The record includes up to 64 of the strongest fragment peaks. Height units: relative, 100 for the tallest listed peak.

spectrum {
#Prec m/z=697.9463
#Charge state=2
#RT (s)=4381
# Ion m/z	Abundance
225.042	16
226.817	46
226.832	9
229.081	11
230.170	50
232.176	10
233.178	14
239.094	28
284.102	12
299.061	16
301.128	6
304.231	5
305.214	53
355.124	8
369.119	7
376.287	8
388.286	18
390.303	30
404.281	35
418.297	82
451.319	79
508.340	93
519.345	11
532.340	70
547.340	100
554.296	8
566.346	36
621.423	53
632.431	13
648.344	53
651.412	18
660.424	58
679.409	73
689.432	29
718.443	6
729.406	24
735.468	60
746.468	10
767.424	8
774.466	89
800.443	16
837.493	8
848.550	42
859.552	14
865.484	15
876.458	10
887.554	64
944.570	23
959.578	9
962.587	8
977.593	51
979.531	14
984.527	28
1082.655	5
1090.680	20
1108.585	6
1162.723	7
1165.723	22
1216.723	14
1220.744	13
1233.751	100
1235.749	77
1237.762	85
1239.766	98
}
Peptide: (+304.21)-LELNLGK(+304.21), possible, 45%; else (+304.21)-IELNIGK(+304.21), possible, 45%; else (+304.21)-IELNLGK(+304.21), unlikely, 10%
Leucine and isoleucine cannot be told apart here.
Precursor neutral mass: 1393.878 Da
What each peak is (best match): b2 at 547.34; y2 at 508.34; b4 at 774.47; b1 at 418.30; y1 at 451.32; b5 at 887.55; y4 at 735.47; b3 at 660.42; y3 at 621.42; whole tag at 305.21; y6 at 977.59; y5 at 848.55; a1 at 390.30; parent-NH3^2 at 689.43; b6 at 944.57; a5 at 859.55; a3 at 632.43; a2 at 519.35; a4 at 746.47; y6-H2O at 959.58; y4-NH3 at 718.44
Probable co-eluting peptide: (+304.21)-VQFWNQPSAYDK(+304.21) [z=3] - b2 at 532.34; y2 at 566.35; b3 at 679.41; y3 at 729.41; y4 at 800.44; b4 at 865.48; b5 at 979.53; y6 at 984.53

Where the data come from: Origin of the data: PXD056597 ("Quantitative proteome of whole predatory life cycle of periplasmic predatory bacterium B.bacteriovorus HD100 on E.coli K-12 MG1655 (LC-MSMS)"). The biological material was derived from Bdellovibrio bacteriovorus HD100. Experimental condition: strain: HD100 and K-12 MG1655; material: cell pellet; genotype: wild type; medium: Ca/HEPES buffer. Peptides were produced with trypsin as the protease. MS/MS acquired on Orbitrap Fusion Lumos.